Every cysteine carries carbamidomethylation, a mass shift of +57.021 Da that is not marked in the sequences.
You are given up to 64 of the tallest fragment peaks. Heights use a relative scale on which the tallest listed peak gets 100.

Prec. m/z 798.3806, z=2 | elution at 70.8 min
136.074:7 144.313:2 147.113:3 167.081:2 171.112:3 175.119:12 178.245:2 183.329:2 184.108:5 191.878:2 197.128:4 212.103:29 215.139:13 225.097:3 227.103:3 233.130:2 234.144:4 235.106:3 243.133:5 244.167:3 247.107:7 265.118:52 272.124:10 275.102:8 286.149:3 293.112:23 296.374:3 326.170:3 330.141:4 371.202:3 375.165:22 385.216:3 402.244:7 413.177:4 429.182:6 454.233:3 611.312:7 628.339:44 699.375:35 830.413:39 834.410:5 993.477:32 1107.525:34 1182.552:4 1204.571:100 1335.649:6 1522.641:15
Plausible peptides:
* EYVPNYMAPEVQR	near certain, 99%
PTMs: none; Calculated monoisotopic mass: 1594.7450 Da; Precursor error: +1.0 ppm; Bonds covered: 9 of 12; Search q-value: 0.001; Protein match: Uncharacterized protein (g.15095, A0A1B6FW22); Position in protein: 89-101; Neutral mass: 1594.747 Da; Specificity: one end was not made by the enzyme
Fragment ions:
mz,ion
136.074,immonium Y
175.119,y1
184.108,int(PN-CO)
197.128,int(VP)
212.103,int(PN)
227.103,int(PE)
265.118,a2
275.102,b2-H2O
286.149,y2-NH3
293.112,b2
326.170,int(PEV)
375.165,int(PNY)
385.216,y3-NH3
402.244,y3
611.312,y5-NH3
628.339,y5
699.375,y6
830.413,y7
993.477,y8
1107.525,y9
1204.571,y10

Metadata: Recorded for this sample: organism: Cuerna striata; material: spermatostyles (pooled from several males); extract: SDS-PAGE gel slice, in-gel tryptic digest; fraction: gel slice 3. Protease for the digest: trypsin. For these measurements the instrument was Orbitrap Fusion Lumos.